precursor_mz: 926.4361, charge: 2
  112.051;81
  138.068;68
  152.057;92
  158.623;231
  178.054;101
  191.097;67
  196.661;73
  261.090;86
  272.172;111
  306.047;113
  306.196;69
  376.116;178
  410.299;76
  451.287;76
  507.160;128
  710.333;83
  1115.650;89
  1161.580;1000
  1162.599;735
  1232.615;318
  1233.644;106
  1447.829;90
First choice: DMEMLAPGYTQTLEPR (very likely)
Modified residues: none
Chemical formula: C79H126N20O27S2
Precursor mass error: +1.8 ppm
Share of listed intensity explained: 46%
Bond coverage: 5 of 15
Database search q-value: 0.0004
Protein: LPS-assembly protein LptD (lptD, Q8XA13)
Taxon: Escherichia coli
Order not shown by the fragments: D1-E3, P7-E14, P15-R16
Fragment matches: int. ME (261.090); y(2) (272.172); b(3) (376.116); b(4) (507.160); y(10) (1161.580); y(11) (1232.615)

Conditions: The sample derives from Escherichia coli. Experimental condition: strain: chi1488 (minicell-producing); material: minicells (cell poles); extract: anti-GFP pull-down of MS2-GFP-bound RNA, on-bead tryptic digest. For digestion, trypsin was used. The instrument was Q Exactive Plus. Peaks come from MaxQuant's processed lists, in which most multiply charged fragments are given as 1+.